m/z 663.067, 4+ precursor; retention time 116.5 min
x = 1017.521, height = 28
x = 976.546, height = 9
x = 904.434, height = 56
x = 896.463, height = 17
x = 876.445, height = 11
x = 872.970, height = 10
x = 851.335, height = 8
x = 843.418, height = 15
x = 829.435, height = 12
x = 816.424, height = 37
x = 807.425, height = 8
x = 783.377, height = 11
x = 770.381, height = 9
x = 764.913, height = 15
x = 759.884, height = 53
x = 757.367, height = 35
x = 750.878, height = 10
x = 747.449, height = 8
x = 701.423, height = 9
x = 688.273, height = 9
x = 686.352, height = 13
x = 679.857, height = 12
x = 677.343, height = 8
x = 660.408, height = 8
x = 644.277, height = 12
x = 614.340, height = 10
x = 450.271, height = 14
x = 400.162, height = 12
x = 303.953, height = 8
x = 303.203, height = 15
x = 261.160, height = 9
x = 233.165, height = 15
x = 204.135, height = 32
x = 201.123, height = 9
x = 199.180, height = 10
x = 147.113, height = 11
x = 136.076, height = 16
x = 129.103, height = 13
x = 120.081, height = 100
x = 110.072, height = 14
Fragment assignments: y1 147.113, y14²⁺ 843.418, b6 688.273, b7 851.335, y1-H2O 129.103, internal PFYLFD 783.377, Imm-H 110.072, Imm-F 120.081, Imm-Y 136.076
Candidate sequences:
1. C[Carbamidomethyl]DPAPFYLFDEIDQALDAQHRK (low, 60%)
2. something else (low, 40%)
Measured neutral mass: 2648.239 Da
Likely also present: FDHPFLFIIFEEHTQSPIFVGK, charge 4, m/z 662.84; its peaks: y2 204.135, y3 303.203, b3 400.162, y4 450.271, y6 660.408, b6 757.367, b7 904.434, y9 976.546, b8 1017.521

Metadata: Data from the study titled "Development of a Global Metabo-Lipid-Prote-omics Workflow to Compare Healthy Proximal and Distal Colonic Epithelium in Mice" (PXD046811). Taxonomy: Mus musculus. The sample: genotype: wild type; health: healthy. The digest was prepared with trypsin. Recorded with HCD fragmentation (instrument: Q Exactive HF-X).